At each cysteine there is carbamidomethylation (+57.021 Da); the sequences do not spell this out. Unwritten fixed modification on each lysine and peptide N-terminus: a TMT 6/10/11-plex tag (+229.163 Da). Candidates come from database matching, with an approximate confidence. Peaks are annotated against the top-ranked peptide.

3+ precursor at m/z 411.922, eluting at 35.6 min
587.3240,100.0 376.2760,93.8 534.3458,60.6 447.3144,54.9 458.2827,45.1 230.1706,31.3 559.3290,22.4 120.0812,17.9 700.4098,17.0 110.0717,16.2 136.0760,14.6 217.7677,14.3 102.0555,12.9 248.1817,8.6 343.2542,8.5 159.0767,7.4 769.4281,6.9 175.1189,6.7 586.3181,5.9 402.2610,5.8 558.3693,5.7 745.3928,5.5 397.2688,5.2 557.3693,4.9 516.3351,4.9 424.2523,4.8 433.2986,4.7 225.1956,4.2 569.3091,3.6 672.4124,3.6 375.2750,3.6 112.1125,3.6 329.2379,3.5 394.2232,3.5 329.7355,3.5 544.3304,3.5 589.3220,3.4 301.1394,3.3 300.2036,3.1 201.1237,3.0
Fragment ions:
- 376.2760: y1 +K
- 447.3144: y2 +A
- 534.3458: y3 +S
- 343.2542: b1 +L
- 458.2827: b2 +D
- 587.3240: b3 +E
- 700.4098: b4 +L
- 516.3351: y3-H2O
- 569.3091: b3-H2O
- 769.4281: b5-H2O
- 559.3290: a3
- 672.4124: a4
- 159.0767: internal SA
- 201.1237: internal LS
- 102.0555: E immonium
- 230.1706: cleaved tag
Rank 1: LDELSAK [firm]
Formula: C49[13C]8H98N10[15N]2O17
Share of listed intensity explained: 75%
Bonds covered: 6 of 6
Order taken from the database: none

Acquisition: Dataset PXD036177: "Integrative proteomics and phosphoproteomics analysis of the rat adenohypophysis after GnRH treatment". Sample origin: Rattus norvegicus. The sample: material: adenohypophysis; multiplexed conditions: negative control and GnRH (gonadorelin) treated. Proteolytic enzyme: trypsin. Which instrument and fragmentation? Q Exactive HF and HCD.